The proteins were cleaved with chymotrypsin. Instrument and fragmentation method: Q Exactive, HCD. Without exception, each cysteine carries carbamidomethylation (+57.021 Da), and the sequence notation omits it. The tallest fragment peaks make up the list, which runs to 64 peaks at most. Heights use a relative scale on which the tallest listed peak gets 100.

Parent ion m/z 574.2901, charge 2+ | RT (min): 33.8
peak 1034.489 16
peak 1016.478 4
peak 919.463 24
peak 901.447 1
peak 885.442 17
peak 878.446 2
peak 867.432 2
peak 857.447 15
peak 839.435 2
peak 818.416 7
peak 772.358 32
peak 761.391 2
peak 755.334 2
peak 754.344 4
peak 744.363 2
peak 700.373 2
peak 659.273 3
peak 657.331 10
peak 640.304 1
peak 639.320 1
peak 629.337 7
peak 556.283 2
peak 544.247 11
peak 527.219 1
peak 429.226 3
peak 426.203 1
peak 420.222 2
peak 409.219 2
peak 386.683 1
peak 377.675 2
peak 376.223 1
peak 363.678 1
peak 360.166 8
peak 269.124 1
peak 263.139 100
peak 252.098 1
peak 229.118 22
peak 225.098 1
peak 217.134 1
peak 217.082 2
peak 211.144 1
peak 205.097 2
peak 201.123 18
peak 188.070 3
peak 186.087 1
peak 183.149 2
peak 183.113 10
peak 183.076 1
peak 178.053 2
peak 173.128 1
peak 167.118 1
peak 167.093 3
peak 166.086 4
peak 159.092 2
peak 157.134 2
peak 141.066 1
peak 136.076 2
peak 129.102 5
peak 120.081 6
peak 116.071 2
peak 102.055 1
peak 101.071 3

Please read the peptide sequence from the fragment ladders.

Precursor m/z = 574.2901, charge = 2+, neutral mass = 1146.566 Da.

y ions, from the C-terminus, starting at water plus a proton (19.018):
y1 166.086: +147.068 = F
y2 263.139: +97.053 = P
y3 376.223: +113.084 = L/I
y 761.391: +385.168 = residues left unassigned
y 818.416: +57.025 = G
y 919.463: +101.047 = T
y 1034.489: +115.026 = D
MH+ exceeds the last y ion by 113.08, corresponding to L/I

b series, N-terminal residue first, counted from a proton (1.007):
b2 229.118: +228.111 = a gap that could be D + L/I, or E + V, or M + P
b 657.331: +428.213 = residues left unassigned
b 772.358: +115.027 = D
b 885.442: +113.084 = L/I
Last b ion to MH+ minus water: 244.12 = a gap that could be F + P, or L/I + M

From b 657.331, y 761.391 and the neutral mass: 270.14 = a gap that could be N + R

Reading, N- to C-terminus: LDTG[gap 270.14]DLPF (unresolved stretches are given as masses). L is written for L/I.

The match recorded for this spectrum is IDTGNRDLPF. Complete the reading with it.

NR accounts for the 270.14 gap (calc. 270.144).
Peptide mass: 1146.567 Da (calculated).

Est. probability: 99%
Peak identities: [(166.086, "y1 +F"), (263.139, "y2 +P"), (376.223, "y3 +L"), (761.391, "y6 +NRD"), (818.416, "y7 +G"), (919.463, "y8 +T"), (1034.489, "y9 +D"), (229.118, "b2 +ID"), (657.331, "b6"), (772.358, "b7 +D"), (386.683, "b7(2+)"), (885.442, "b8 +L"), (629.337, "y5-H2O"), (744.363, "y6-NH3"), (901.447, "y8-H2O"), (1016.478, "y9-H2O"), (639.320, "b6-H2O"), (640.304, "b6-NH3"), (754.344, "b7-H2O"), (755.334, "b7-NH3"), (377.675, "b7-H2O(2+)"), (867.432, "b8-H2O"), (201.123, "a2"), (857.447, "a8"), (183.149, "internal-LP-CO"), (211.144, "internal-LP"), (217.082, "internal-DT"), (120.081, "immonium F")]